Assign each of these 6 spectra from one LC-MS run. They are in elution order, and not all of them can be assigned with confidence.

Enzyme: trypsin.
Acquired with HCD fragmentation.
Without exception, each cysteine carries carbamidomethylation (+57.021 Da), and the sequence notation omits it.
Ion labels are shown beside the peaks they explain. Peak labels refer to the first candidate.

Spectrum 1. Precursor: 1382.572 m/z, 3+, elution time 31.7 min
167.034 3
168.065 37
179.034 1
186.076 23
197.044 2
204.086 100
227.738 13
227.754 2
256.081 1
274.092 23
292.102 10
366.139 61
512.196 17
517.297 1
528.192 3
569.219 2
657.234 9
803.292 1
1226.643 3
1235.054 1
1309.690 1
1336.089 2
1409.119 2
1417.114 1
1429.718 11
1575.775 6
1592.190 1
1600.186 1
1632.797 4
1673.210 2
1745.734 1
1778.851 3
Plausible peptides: unknown

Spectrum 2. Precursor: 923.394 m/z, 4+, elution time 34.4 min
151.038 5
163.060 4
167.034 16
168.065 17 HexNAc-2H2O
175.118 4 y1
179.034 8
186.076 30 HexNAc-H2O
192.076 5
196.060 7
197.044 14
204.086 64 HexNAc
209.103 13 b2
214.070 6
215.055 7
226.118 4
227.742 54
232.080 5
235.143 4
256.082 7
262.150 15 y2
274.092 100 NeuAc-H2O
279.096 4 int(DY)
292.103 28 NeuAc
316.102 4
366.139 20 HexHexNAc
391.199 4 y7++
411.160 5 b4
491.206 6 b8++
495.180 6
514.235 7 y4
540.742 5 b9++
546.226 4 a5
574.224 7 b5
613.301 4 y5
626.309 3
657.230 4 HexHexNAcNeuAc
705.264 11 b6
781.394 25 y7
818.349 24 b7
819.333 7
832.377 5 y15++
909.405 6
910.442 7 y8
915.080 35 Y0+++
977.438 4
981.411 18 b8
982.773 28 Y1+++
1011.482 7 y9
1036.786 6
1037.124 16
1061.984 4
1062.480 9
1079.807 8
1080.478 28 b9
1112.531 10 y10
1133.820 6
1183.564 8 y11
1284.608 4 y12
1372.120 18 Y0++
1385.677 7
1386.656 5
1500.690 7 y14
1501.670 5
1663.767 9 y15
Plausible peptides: {"AHSDYMLYVYDTTATTEPAVHDSR with O-linked sugar of composition HexNAc1Hex1NeuAc2 (+947.323 Da); the site is not settled": 0.90}

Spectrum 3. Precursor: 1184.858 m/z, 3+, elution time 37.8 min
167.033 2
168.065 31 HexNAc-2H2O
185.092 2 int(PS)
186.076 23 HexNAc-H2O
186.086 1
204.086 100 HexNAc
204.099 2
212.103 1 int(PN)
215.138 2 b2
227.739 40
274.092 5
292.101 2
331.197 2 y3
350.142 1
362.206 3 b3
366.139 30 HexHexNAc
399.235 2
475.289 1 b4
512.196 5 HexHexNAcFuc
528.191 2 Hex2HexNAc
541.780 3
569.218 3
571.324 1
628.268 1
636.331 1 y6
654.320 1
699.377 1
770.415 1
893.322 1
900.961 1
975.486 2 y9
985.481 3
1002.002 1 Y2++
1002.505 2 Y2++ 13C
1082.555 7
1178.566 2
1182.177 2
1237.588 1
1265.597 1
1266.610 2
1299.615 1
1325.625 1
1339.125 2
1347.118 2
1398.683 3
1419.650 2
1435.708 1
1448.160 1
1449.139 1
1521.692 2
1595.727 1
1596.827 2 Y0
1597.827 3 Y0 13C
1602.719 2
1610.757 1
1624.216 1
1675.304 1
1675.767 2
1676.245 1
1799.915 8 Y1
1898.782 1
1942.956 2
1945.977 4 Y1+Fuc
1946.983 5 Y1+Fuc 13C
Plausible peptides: {"TLFLFPNQTGFPSK, glycosylated (about 1956 Da of glycan, composition uncertain)": 0.90}

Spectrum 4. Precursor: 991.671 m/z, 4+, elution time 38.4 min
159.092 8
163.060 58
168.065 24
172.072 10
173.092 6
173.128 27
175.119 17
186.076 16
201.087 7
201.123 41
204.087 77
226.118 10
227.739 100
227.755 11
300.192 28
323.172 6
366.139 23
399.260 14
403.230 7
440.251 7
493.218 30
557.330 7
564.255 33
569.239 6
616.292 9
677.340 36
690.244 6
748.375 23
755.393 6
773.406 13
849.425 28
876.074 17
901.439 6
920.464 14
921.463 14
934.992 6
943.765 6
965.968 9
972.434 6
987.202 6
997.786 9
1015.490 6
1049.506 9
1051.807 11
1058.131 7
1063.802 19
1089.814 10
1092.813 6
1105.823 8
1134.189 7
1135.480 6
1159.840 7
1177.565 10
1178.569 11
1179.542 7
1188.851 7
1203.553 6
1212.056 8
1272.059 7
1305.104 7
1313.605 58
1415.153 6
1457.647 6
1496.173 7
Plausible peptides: none found

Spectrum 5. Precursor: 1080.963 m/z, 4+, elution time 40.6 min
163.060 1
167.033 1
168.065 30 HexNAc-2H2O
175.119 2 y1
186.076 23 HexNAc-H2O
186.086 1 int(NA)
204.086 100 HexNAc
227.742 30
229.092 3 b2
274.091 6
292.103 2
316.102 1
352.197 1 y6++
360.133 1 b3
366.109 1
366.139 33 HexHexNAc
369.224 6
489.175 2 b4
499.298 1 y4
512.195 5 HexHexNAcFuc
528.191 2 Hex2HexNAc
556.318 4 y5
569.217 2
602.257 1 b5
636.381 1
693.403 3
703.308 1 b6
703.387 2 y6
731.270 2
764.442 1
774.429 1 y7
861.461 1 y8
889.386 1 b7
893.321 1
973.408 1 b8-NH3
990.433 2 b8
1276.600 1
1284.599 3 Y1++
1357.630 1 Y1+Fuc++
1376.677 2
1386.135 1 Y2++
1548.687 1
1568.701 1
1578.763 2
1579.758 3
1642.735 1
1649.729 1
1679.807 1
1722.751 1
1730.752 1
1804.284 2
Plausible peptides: {"NNMEITWTPMNATSAFGPNLR, glycosylated (about 1956 Da of glycan, composition uncertain)": 0.90}

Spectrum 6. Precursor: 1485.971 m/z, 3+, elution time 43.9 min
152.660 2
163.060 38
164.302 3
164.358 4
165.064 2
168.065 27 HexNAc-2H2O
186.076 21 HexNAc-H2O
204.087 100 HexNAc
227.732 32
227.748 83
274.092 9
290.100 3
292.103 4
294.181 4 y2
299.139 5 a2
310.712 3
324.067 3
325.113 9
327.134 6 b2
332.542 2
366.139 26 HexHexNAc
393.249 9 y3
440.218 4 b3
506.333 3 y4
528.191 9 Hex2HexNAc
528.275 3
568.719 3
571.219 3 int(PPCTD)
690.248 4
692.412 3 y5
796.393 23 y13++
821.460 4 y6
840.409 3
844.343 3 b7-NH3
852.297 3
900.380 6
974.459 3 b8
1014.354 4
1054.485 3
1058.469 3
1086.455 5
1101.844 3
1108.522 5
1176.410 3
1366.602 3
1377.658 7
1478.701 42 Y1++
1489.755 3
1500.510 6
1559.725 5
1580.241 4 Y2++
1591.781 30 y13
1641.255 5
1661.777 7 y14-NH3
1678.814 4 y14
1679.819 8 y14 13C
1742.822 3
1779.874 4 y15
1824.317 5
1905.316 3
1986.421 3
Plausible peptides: {"YYIYNGSLTSPPCTDTVEWIVFK, glycosylated (about 1703 Da of glycan, composition uncertain)": 0.90}